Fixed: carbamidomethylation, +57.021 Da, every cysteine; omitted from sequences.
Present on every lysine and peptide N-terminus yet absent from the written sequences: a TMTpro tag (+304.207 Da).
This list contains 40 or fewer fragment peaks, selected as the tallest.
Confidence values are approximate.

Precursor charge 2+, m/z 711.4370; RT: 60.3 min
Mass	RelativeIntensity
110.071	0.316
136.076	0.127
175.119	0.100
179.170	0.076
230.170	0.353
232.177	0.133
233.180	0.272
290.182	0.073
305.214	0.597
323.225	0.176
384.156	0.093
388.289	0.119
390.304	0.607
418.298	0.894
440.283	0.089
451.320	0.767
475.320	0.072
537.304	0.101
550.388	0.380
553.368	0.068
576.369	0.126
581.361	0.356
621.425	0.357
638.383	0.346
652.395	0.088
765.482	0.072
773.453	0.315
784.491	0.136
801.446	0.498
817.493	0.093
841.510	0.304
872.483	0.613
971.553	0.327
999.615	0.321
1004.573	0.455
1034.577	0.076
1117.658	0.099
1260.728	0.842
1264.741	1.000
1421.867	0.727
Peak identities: 451.320 y1 +K, 550.388 y2 +V, 621.425 y3 +A, 784.491 y4 +Y, 841.510 y5 +G, 1004.573 y6 +Y, 418.298 b1 +I, 581.361 b2 +Y, 638.383 b3 +G, 801.446 b4 +Y, 872.483 b5 +A, 971.553 b6 +V, 390.304 a1, 553.368 a2, 773.453 a4, 1421.867 p, 384.156 internal YGY, 136.076 immonium Y, 305.214 cleaved tag
Possible peptides:
  IYGYAVK (almost certain)
Mods: only the fixed ones
Share of listed intensity explained: 63%
Cleavages seen: 6 of 6
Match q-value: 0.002
Protein match: Methyltransferase like 7A, isoform CRA_a (Mettl7a, A6KCI6)
Residues: 187-193
Organism: Rattus norvegicus
Residues the ladder does not order: none

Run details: Derived from Rattus norvegicus. Sample conditions: material: hippocampus; time: aged (70 weeks old at start); tmt mix: ethanol gavage and water gavage rats; fraction: 18. The protease used was trypsin. MS/MS acquired on Q Exactive HF.